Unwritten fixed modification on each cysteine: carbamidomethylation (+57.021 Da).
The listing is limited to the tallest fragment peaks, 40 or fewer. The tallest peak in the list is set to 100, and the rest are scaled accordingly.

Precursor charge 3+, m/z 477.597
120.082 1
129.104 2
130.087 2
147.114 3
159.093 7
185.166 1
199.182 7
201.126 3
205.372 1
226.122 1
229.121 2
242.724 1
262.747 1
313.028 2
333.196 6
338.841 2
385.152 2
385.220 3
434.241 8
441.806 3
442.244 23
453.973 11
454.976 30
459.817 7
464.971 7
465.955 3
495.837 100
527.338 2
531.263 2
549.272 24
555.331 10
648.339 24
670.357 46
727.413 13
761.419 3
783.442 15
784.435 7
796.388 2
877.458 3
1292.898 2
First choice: RLDGLDLVDTWK [99%]
Modified residues: none
Molecular formula: C64H103N17O20
Calculated monoisotopic mass: 1429.7565 Da
Cleavages seen: 9 of 11
Source protein: Alkaline phosphatase, tissue-nonspecific isozyme (ALPL, P05186)
Species: Homo sapiens
Precursor neutral mass: 1429.769 Da
Order not fixed by the main ion series: R1-D3
Peak annotations:
129.104	y1-H2O
130.087	y1-NH3
147.114	y1
159.093	immonium W
201.126	int. LD-CO
229.121	int. LD
333.196	y2
385.220	b3
434.241	y3
442.244	b4
531.263	y4-H2O
549.272	y4
555.331	b5
648.339	y5
670.357	b6
761.419	y6
783.442	b7

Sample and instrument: The material is from Homo sapiens. The fragmentation method was HCD.